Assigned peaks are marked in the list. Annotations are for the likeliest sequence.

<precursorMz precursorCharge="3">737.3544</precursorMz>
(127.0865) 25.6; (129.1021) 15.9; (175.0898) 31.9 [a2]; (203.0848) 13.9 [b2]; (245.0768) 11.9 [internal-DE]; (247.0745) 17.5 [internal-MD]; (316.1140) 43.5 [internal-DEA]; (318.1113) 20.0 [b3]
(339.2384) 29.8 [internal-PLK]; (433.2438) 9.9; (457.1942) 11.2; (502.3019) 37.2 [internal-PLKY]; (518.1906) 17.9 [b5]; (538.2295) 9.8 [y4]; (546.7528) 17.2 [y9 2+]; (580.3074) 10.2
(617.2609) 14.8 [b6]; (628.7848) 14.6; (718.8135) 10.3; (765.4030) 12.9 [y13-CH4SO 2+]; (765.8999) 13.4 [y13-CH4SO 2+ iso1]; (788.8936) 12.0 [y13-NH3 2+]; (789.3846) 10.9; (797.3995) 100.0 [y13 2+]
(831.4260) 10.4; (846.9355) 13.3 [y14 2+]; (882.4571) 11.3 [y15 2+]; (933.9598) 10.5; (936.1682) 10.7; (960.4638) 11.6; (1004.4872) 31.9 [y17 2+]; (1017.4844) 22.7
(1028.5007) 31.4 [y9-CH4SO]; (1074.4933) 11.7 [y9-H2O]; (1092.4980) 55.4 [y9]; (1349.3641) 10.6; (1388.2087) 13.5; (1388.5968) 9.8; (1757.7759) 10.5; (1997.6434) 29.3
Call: AMDEAVPLKYPETLNESM[Oxidation]R
Posterior probability: 90%
Formula: C94H152N24O33S2; Calculated monoisotopic mass: 2209.0395 Da; Intensity explained: 69%; Backbone bonds with an ion: 7 of 18; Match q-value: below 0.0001; Organism: Chlamydomonas reinhardtii

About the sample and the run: Biological source: Chlamydomonas reinhardtii. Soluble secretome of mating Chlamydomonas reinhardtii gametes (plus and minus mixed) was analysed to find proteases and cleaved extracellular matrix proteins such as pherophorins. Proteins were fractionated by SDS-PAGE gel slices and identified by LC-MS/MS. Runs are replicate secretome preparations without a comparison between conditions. Experimental condition: material: soluble secretome of mating gametes; extract: SDS-PAGE gel slice, tryptic digest. Cleavage enzyme: trypsin. Which instrument? Orbitrap Fusion.